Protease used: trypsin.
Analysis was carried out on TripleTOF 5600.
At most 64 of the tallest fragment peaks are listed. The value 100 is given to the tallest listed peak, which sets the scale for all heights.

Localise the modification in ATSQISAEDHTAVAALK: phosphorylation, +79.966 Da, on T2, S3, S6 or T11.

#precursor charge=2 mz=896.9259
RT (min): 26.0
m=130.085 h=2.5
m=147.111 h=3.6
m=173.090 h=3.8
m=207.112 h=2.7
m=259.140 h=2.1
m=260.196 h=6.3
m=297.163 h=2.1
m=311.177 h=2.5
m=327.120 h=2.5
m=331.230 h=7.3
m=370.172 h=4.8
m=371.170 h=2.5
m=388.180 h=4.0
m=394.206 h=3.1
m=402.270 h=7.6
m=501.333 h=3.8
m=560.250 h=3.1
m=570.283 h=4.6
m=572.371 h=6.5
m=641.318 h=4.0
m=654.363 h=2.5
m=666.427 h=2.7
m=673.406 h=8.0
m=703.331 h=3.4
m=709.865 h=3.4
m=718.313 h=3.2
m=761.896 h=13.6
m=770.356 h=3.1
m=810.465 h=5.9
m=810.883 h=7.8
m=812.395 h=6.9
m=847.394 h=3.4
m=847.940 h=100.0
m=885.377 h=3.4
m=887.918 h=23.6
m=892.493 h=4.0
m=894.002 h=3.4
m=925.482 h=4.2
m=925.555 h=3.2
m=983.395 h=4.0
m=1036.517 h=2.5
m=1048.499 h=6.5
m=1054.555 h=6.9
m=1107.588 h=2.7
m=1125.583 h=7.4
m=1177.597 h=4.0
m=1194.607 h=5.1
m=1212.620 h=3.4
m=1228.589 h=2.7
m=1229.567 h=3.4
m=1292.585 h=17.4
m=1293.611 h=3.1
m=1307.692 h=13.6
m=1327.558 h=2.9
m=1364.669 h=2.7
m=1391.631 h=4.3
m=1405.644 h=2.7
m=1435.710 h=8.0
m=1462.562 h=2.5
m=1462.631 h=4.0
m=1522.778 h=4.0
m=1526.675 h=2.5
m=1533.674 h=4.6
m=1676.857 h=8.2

The answer is S6, corresponding to ATSQIS[Phospho]AEDHTAVAALK. The modification must be on S6, not on S3, to fit b4 at 388.180, y13^2 at 703.331 and y12 at 1292.585. The evidence from b4 at 388.180, y15^2 at 810.883 and y12 at 1292.585 fits S6 and not T2. y8 at 810.465, y10 at 1054.555 and y11 at 1125.583 will fit S6 but will not fit T11.

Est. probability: 99%
Assignments:
130.085 y1-NH3
147.111 y1
173.090 b2
260.196 y2
331.230 y3
370.172 b4-H2O
388.180 b4
402.270 y4
501.333 y5
570.283 b6-H3PO4
572.371 y6
641.318 b7-H3PO4
654.363 y13-H3PO4^2
703.331 y13^2
761.896 y15-H3PO4^2
770.356 b8-H3PO4
810.465 y8
810.883 y15^2
847.940 p-H3PO4^2
885.377 b9-H3PO4
887.918 p-H2O^2
1036.517 y10-H2O
1054.555 y10
1107.588 y11-H2O
1125.583 y11
1194.607 y12-H3PO4
1292.585 y12
1293.611 b13-H3PO4
1307.692 y13-H3PO4
1364.669 b14-H3PO4
1405.644 y13
1462.631 b14
1522.778 y15-H3PO4
1533.674 b15